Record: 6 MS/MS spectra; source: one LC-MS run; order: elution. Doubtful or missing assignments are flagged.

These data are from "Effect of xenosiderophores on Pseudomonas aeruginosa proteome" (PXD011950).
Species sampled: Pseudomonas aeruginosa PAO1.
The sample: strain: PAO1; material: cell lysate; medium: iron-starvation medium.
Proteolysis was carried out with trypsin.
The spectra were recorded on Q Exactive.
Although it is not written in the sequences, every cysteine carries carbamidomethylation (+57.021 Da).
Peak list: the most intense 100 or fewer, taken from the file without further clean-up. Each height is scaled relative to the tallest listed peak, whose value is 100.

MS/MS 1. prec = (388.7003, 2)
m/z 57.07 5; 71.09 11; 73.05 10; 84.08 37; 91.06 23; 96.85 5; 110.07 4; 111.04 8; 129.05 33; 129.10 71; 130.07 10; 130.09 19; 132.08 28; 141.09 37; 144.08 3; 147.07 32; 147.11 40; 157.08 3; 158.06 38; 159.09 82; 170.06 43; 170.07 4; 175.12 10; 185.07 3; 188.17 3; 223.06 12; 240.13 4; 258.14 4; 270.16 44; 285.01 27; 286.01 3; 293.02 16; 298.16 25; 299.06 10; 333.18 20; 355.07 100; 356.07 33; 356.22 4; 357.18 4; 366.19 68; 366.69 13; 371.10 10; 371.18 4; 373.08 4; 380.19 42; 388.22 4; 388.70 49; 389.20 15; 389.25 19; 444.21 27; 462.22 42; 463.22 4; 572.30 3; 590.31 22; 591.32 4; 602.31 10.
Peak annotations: no assignments
Suggested sequence: no peptide assigned

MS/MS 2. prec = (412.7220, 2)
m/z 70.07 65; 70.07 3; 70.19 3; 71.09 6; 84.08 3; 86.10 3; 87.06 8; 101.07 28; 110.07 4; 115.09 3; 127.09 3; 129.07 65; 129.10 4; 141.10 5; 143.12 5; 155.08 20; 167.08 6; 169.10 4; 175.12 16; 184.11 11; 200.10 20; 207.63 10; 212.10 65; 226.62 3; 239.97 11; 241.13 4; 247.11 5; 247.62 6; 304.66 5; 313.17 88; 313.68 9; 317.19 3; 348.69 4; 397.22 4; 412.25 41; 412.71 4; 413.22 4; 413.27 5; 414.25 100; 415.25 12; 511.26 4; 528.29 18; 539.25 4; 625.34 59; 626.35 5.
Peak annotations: y1 = 175.12; y3 = 317.19; y4^2 = 207.63; y5 = 528.29; y6 = 625.34; y6^2 = 313.17; y7^2 = 348.69; b2 = 129.07; b3 = 200.10; y4-NH3 = 397.22; y6-NH3^2 = 304.66; a2 = 101.07; internal AP-CO = 141.10; internal AP = 169.10; internal PN-CO = 184.11; internal PN = 212.10; P immonium = 70.07; N immonium = 87.06; y6^2 isotope = 313.68; y6 isotope = 626.35
Suggested sequence: GAAPNPAAR [high, 95%]

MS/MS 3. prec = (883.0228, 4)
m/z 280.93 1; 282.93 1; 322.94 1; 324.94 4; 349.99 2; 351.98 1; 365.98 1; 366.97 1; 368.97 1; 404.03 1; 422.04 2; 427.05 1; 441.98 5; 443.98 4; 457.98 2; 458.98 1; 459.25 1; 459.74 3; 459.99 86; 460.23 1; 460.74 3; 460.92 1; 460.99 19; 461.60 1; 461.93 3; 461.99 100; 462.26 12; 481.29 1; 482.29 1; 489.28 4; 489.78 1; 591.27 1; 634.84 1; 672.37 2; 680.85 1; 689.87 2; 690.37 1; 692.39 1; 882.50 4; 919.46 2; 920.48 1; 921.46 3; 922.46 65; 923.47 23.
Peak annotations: no assignments
Suggested sequence: not identified

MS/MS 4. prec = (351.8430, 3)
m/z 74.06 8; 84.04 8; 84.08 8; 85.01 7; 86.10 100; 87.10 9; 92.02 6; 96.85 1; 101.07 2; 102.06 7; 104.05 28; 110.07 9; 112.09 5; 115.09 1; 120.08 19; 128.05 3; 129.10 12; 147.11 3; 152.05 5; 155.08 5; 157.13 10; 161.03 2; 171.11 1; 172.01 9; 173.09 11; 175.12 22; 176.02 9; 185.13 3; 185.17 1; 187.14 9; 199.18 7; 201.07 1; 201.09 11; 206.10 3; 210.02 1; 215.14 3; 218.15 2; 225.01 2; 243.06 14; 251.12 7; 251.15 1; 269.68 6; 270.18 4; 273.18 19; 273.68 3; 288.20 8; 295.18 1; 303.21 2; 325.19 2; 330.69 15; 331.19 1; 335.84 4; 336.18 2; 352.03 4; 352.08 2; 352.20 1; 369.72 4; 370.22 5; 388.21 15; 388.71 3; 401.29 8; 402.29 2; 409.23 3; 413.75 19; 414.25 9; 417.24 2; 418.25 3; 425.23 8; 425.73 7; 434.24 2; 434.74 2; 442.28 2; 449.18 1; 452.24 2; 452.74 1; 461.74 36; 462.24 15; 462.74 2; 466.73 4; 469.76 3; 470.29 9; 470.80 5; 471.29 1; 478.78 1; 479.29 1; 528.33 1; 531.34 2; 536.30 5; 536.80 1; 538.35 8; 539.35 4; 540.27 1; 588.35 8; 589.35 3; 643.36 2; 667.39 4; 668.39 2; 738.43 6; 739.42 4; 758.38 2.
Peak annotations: y1 = 175.12; y4^2 = 273.18; y5^2 = 330.69; y6^2 = 388.21; y7^2 = 461.74; y4-NH3 = 528.33; y5-NH3 = 643.36; y6-NH3 = 758.38; y7-H2O^2 = 452.74; a2 = 251.12; internal TL-CO = 187.14; internal TL = 215.14; T immonium = 74.06; L/I immonium = 86.10; M immonium = 104.05; R-NH3 immonium = 112.09; F immonium = 120.08; L/I immonium isotope = 87.10; y4^2 isotope = 273.68; y5^2 isotope = 331.19; y6^2 isotope = 388.71; y7^2 isotope = 462.24; y7^2 2nd isotope = 462.74
Suggested sequence: MFDDTLRR [high, 95%]
Likely also present: LAEAEHLLR (3+, m/z 351.20): b2 = 185.13; y2 = 288.20; y3 = 401.29; y4 = 538.35; y5 = 667.39; y6 = 738.43

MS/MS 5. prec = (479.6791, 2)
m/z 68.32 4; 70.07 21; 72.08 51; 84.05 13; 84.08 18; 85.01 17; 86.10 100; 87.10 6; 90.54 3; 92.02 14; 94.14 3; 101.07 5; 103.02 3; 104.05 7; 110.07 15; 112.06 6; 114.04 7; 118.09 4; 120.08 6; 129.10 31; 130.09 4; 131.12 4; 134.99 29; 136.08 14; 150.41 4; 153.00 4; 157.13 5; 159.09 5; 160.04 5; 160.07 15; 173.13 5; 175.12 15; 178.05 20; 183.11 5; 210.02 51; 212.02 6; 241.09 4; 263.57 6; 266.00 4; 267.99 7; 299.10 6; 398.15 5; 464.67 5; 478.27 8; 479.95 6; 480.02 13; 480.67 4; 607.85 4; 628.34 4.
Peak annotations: no assignments
Suggested sequence: none found

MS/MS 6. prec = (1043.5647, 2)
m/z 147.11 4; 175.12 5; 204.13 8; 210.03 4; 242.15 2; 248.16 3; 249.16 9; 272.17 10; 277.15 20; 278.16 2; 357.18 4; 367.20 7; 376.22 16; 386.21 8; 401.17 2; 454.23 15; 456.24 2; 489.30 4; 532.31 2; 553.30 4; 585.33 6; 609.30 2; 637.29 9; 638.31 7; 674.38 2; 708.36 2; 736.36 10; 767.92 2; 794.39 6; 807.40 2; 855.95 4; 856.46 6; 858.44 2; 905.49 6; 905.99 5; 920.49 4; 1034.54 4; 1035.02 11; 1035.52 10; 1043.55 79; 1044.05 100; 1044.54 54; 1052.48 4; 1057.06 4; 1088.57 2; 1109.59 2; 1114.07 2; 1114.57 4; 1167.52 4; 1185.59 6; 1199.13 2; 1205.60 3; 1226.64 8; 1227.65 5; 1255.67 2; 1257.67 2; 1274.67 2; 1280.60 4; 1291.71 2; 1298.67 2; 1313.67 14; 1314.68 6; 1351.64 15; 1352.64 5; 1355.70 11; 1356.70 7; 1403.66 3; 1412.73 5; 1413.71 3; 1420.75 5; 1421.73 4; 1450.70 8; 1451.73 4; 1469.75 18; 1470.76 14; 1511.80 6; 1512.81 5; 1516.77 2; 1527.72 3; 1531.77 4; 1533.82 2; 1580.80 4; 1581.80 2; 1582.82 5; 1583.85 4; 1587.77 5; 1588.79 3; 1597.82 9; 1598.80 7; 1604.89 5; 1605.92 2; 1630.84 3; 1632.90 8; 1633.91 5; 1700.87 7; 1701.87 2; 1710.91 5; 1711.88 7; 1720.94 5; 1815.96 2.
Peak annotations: y1 = 175.12; y5 = 585.33; y7 = 858.44; y9 = 1114.57; y10 = 1185.59; y11 = 1298.67; y12 = 1355.70; y14 = 1511.80; y15 = 1582.82; b16 = 1598.80; b16-H2O = 1580.80; precursor-H2O^2 = 1034.54; precursor-NH3^2 = 1035.02; precursor^2 = 1043.55; precursor-NH3^2 isotope = 1035.52; precursor^2 isotope = 1044.05; y12 isotope = 1356.70; y14 isotope = 1512.81; b16-H2O isotope = 1581.80
Suggested sequence: GGIYLAGVGLAQQSWPAEIR [moderate, 75%] / other [very low, 25%]
Likely also present: VGDEVHVALDAVEDGFGETK (2+, m/z 1044.00): y1 = 147.11; y2 = 248.16; b4 = 401.17; b6 = 637.29; y6 = 638.31; b7 = 736.36; b8 = 807.40; y10 = 1052.48; y12 = 1280.60; y13 = 1351.64; y14 = 1450.70; y15 = 1587.77